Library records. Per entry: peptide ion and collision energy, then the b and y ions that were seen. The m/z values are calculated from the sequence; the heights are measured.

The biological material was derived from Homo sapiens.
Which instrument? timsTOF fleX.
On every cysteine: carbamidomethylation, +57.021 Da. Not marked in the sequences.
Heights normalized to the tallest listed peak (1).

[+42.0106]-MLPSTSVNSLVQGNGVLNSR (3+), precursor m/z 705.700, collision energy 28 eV
```
1043.5592 : 0.259 = y10
914.9792 : 1.000 = y18(2+)
816.4323 : 0.037 = y8
645.3679 : 0.207 = y6
489.2780 : 0.248 = y4
471.2272 : 0.230 = b4
408.7198 : 0.422 = y8(2+)
287.1424 : 0.215 = b2
```

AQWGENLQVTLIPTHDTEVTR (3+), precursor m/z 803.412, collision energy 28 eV
```
1353.7162 : 0.209 = b12
1240.6321 : 0.065 = b11
1105.0660 : 1.000 = y19(2+)
1055.5116 : 0.307 = y9
1026.5004 : 0.294 = b9
1012.0264 : 0.216 = y18(2+)
918.9943 : 0.523 = y16(2+)
857.4112 : 0.078 = y7
799.3734 : 0.549 = b7
741.4016 : 0.693 = y13(2+)
605.3253 : 0.137 = y5
584.8015 : 0.843 = y10(2+)
572.2463 : 0.301 = b5
528.2595 : 0.536 = y9(2+)
443.2037 : 0.556 = b4
386.1823 : 0.614 = b3
200.1030 : 0.654 = b2
```

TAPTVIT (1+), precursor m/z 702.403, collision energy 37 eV
```
583.3450 : 1.000 = b6
530.3184 : 0.678 = y5
470.2609 : 0.739 = b5
371.1925 : 0.783 = b4
332.2180 : 0.452 = y3
```

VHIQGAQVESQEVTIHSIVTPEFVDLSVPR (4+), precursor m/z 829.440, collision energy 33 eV
```
1372.6981 : 0.364 = b25(2+)
1265.6505 : 0.314 = b23(2+)
1079.0686 : 0.711 = b20(2+)
1028.5447 : 0.529 = b19(2+)
785.4516 : 0.405 = y7
734.3944 : 0.537 = b7
703.3572 : 0.463 = b13(2+)
686.3832 : 0.834 = y6
630.3351 : 1.000 = y11(2+)
606.3358 : 0.636 = b6
579.8113 : 0.669 = y10(2+)
571.3562 : 0.661 = y5
458.2722 : 0.496 = y4
```

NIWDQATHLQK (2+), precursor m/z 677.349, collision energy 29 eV
```
1207.5854 : 0.268 = b10
1126.5640 : 0.695 = y9
1079.5269 : 0.890 = b9
966.4428 : 0.293 = b8
829.3839 : 0.585 = b7
626.3621 : 0.659 = y5
525.3143 : 1.000 = y4
275.1714 : 0.585 = y2
228.1343 : 0.829 = b2
```

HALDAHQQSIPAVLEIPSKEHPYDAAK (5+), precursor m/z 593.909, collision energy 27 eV
```
1242.6113 : 0.236 = y11
1145.5586 : 0.224 = y10
1101.5436 : 0.300 = b10
930.4316 : 0.496 = y8
901.4275 : 0.176 = b8
848.9489 : 0.036 = y15(2+)
805.9179 : 0.236 = b15(2+)
801.3890 : 0.084 = y7
799.4147 : 0.224 = y14(2+)
773.3689 : 0.192 = b7
742.8726 : 0.356 = y13(2+)
741.3966 : 0.112 = b14(2+)
684.8546 : 0.340 = b13(2+)
678.3513 : 0.308 = y12(2+)
664.3301 : 0.192 = y6
645.3104 : 0.324 = b6
635.3204 : 0.672 = b12(2+)
621.8093 : 1.000 = y11(2+)
599.8018 : 0.300 = b11(2+)
573.2829 : 0.284 = y10(2+)
567.2773 : 0.232 = y5
551.2755 : 0.308 = b10(2+)
508.2514 : 0.124 = b5
494.7334 : 0.320 = b9(2+)
437.2143 : 0.436 = b4
387.1881 : 0.384 = b7(2+)
332.6687 : 0.328 = y6(2+)
289.1870 : 0.272 = y3
```

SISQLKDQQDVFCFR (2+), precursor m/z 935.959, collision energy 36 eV
```
1242.6324 : 0.154 = b11
1099.4989 : 0.641 = y8
971.4404 : 1.000 = y7
772.4199 : 0.231 = b7
529.2980 : 0.539 = b5
```

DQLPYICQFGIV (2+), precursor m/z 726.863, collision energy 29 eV
```
1222.5562 : 0.240 = b10
1096.5496 : 0.289 = y9
1018.4662 : 0.289 = b8
890.4077 : 0.519 = b7
836.4335 : 0.490 = y7
730.3770 : 0.510 = b6
723.3494 : 1.000 = y6
617.2930 : 0.481 = b5
454.2296 : 0.952 = b4
357.1768 : 0.750 = b3
244.0928 : 0.779 = b2
```

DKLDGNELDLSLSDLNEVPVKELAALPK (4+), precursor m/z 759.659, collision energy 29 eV
```
1313.6583 : 0.157 = b12
1200.5742 : 0.117 = b11
1113.5422 : 0.274 = b10
1076.0990 : 0.122 = y20(2+)
1065.6666 : 0.244 = y10
1018.5855 : 0.310 = y19(2+)
1000.4582 : 0.599 = b9
962.0435 : 0.777 = y18(2+)
936.4471 : 0.431 = b17(2+)
918.5275 : 0.685 = y17(2+)
885.4312 : 0.188 = b8
861.9855 : 1.000 = y16(2+)
818.4694 : 0.350 = y15(2+)
772.3472 : 0.513 = b7
760.9560 : 0.614 = y14(2+)
704.4139 : 0.427 = y13(2+)
700.8488 : 0.274 = b13(2+)
657.3328 : 0.371 = b12(2+)
600.7908 : 0.325 = b11(2+)
582.8712 : 0.411 = y11(2+)
557.2748 : 0.655 = b10(2+)
500.7327 : 0.350 = b9(2+)
472.2402 : 0.198 = b4
443.2193 : 0.421 = b8(2+)
```

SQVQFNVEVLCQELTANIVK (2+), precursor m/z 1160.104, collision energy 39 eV
```
1387.7614 : 1.000 = y12
1288.6930 : 0.147 = y11
1175.6089 : 0.309 = y10
1144.5997 : 0.779 = b10
1015.5782 : 0.485 = y9
932.4472 : 0.588 = b8
803.4046 : 0.691 = b7
544.3453 : 0.485 = y5
```

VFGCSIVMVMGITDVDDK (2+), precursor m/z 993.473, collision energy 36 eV
```
993.4896 : 1.000 = b9
993.4557 : 0.850 = y9
894.4212 : 0.398 = b8
862.4153 : 0.319 = y8
763.3807 : 0.478 = b7
692.3098 : 0.903 = y6
```

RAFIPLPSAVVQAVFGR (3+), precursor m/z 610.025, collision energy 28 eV
```
1052.6251 : 0.424 = b10
1033.5789 : 0.261 = y10
953.5567 : 0.250 = b9
776.4413 : 0.543 = y7
698.4348 : 0.543 = b6
677.3729 : 0.511 = y6
565.8195 : 1.000 = y11(2+)
478.2773 : 0.511 = y4
388.7243 : 0.772 = y7(2+)
```